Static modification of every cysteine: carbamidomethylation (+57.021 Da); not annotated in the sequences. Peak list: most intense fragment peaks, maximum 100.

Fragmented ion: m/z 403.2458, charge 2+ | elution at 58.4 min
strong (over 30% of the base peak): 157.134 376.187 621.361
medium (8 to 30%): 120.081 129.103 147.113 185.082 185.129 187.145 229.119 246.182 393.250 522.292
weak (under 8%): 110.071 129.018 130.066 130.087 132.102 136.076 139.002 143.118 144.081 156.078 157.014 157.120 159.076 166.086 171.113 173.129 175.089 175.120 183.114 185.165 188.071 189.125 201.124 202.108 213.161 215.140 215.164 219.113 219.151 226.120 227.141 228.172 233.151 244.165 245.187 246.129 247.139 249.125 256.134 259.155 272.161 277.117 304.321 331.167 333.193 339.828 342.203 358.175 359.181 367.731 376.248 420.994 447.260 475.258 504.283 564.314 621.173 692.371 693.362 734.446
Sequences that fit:
- AIVEFVK (0.99)
Elemental formula: C39H64N8O10
Theoretical neutral mass: 804.4745 Da
Mass error: +3.1 ppm
Protein match: Carboxypeptidase A1 (cpa1, Q4VBJ2)
Position in protein: 287-293
Identified fragments: 157.13 a2, 621.36 y5, 376.19 int(VEF), 229.12 int(VE), 185.13 b2, 522.29 y4, 393.25 y3, 147.11 y1, 246.18 y2, 120.08 immonium F, 129.10 y1-H2O, 130.09 y1-NH3, 185.17 int(IV-CO), 277.12 int(EF), 504.28 y4-H2O, 201.12 int(VE-CO), 734.45 y6, 475.26 int(VEFV), 213.16 int(IV), 249.13 int(EF-CO), 342.20 int(IVE), 228.17 y2-H2O, 358.18 int(VEF-H2O)

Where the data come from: Taxonomy: Danio rerio. The sample: material: gut; genotype: wild type. The proteins had been digested by trypsin. The spectra come from Orbitrap Exploris 480, and fragmentation was by HCD.